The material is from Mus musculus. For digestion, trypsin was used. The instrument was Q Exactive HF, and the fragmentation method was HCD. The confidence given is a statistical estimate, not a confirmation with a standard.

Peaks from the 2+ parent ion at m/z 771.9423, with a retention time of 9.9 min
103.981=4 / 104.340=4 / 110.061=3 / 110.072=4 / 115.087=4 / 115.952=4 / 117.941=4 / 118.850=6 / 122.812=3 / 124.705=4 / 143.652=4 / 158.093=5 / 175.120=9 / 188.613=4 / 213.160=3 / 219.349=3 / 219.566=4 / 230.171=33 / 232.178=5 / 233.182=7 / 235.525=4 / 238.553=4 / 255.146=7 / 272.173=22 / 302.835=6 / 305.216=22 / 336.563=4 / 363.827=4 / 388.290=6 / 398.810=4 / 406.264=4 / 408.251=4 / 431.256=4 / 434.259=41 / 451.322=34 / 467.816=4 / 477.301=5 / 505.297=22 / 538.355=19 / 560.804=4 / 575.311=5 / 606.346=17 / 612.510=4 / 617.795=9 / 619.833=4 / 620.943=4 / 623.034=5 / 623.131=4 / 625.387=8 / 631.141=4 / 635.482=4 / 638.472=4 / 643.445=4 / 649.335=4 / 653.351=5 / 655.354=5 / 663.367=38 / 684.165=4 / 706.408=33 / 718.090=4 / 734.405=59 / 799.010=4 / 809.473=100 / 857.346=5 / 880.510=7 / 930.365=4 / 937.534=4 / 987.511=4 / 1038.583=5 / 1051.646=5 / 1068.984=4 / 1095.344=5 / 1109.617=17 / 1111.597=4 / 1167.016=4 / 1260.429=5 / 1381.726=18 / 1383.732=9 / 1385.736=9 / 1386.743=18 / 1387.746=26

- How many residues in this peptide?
  Length: 10 residues.

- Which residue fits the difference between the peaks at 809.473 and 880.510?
  The gap amounts to 71.037; the matching residue is alanine (A) at residue mass 71.037.

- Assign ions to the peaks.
  whole tag 305.216 | a1 406.264 | b1 434.259 | y1 451.322 | a2 477.301 | b2 505.297 | y2 538.355 | b3 606.346 | y3 625.387 | b4 663.367 | a5 706.408 | b5 734.405 | y5 809.473 | y6 880.510 | y7 937.534 | b8-H2O 987.511 | y8 1038.583 | y9 1109.617

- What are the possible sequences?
  [TMTpro]-EATGAPSSSK[TMTpro]
Certainty: 99%

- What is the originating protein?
  Androgen receptor (Ar, P19091), residues 206 to 215.